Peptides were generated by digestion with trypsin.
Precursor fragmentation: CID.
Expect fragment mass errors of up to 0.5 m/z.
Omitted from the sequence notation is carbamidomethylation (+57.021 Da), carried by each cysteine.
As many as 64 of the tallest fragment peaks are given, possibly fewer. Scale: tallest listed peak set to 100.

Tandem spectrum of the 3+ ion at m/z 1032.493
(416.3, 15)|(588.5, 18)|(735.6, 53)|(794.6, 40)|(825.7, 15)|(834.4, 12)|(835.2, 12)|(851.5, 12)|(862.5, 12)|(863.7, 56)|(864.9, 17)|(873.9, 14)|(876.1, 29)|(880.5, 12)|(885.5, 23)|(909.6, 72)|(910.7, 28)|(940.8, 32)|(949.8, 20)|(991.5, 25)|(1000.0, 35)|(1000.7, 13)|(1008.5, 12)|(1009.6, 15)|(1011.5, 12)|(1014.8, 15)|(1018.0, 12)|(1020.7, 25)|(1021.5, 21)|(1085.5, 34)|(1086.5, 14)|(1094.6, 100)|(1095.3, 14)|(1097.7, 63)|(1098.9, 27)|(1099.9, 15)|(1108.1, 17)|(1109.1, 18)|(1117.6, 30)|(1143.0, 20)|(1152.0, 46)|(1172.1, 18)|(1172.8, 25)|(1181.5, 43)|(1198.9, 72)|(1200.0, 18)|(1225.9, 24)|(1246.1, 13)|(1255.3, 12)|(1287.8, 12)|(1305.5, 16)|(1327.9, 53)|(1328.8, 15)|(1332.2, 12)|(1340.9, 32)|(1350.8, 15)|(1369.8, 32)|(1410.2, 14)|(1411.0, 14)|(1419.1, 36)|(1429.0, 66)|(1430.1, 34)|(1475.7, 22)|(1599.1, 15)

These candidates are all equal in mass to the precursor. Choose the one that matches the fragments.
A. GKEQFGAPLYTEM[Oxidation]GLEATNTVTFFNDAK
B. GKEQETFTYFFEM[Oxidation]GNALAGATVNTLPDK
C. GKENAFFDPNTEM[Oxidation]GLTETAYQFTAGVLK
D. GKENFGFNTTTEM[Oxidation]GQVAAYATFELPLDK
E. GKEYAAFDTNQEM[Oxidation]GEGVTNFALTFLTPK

C. Number of matched b and y ions: 1 for A, 3 for B, 21 for C, 4 for D and 5 for E.

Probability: 0.99
Assigned peaks: y4 (416.3); y6 (588.5); y7 (735.6); b7 (794.6); b15-H2O 2+ (825.7); b15 2+ (834.4); y8 (863.7); y8 M+1 (864.9); y16 2+ (873.9); b16-H2O 2+ (876.1); b8 (909.6); b8 M+1 (910.7); b17-H2O 2+ (940.8); b17 2+ (949.8); b18 2+ (1000.0); y10 (1097.7); y10 M+1 (1098.9); b20-H2O 2+ (1108.1); y21 2+ (1152.0); b21 2+ (1181.5); y11 (1198.9); y11 M+1 (1200.0); b23 2+ (1305.5); y12 (1327.9); y12 M+1 (1328.8); b24 2+ (1340.9); b12 (1350.8); b26 2+ (1419.1); y13 (1429.0); y13 M+1 (1430.1); y15 (1599.1)